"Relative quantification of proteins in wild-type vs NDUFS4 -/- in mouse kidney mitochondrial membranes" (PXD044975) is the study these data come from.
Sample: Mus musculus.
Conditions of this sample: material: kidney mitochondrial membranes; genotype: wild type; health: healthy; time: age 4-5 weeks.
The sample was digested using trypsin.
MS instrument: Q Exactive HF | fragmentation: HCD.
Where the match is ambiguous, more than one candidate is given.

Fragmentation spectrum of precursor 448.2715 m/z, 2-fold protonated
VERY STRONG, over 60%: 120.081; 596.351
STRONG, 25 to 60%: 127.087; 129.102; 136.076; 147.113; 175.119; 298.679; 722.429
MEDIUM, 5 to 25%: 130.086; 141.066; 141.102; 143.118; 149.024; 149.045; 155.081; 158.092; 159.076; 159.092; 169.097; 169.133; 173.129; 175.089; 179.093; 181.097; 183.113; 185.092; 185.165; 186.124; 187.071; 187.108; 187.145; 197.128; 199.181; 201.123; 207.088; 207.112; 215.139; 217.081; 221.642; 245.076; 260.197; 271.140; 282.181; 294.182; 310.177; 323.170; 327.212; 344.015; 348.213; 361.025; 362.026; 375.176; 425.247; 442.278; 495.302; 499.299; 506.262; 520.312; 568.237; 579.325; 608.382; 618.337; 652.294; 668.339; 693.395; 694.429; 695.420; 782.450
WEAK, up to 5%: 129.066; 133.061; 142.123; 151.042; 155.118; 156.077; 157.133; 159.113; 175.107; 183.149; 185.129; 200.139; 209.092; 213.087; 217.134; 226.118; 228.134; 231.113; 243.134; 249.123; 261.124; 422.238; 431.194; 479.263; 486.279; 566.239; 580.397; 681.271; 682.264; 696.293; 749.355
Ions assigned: 158.092 y1-NH3; 173.129 a2; 175.119 y1; 183.113 b2-H2O; 201.123 b2; 221.642 y4²⁺; 226.118 int(GPA); 282.181 b3-H2O; 298.679 y6²⁺; 323.170 int(PGPA); 327.212 y3-H2O; 348.213 y7²⁺; 422.238 int(PGPAV); 425.247 y4-NH3; 442.278 y4; 499.299 y5; 579.325 y6-NH3; 596.351 y6; 695.420 y7; 782.450 y8
Peptide: ISVPGPAVR, probability 0.99
Mods: none
Chemical formula: C40H70N12O11
Calculated monoisotopic mass: 894.5287 Da
Matched intensity: 28%
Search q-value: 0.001
From protein: Succinyl-CoA:glutarate CoA-transferase (Sugct, Q7TNE1)
Measured neutral mass: 894.528 Da